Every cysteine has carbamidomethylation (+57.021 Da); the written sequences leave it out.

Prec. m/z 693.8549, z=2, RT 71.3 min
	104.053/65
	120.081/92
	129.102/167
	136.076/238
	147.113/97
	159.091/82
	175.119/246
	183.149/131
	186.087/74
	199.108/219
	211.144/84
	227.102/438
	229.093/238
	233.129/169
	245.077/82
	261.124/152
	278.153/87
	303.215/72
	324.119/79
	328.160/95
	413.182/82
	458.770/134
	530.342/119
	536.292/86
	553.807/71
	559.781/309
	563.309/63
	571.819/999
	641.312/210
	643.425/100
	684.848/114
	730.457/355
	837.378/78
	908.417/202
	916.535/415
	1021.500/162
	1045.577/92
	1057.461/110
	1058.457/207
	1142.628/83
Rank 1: EDPEWSLNIKR
Reliability: secure, 99%
Modifications: none
Molecular formula: C61H95N17O20
Calculated mass: 1385.6939 Da
Precursor error: +1.0 ppm
Cleavages seen: 8 of 10
Precursor neutral mass: 1385.695 Da
Ion assignments:
* 571.819 = y9(2+)
* 227.102 = PE internal
* 916.535 = y7
* 730.457 = y6
* 175.119 = y1
* 199.108 = PE-28 internal
* 458.770 = y7(2+)
* 530.342 = y4
* 684.848 = precursor-18(2+)
* 643.425 = y5
* 1045.577 = y8
* 1142.628 = y9
* 159.091 = imm W
* 245.077 = b2
* 413.182 = PEW internal
* 324.119 = b3-18
* 303.215 = y2
* 563.309 = y9-17(2+)

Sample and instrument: The material is from Nematostella vectensis. The protease used was trypsin. Spectra were recorded on Q Exactive using HCD fragmentation.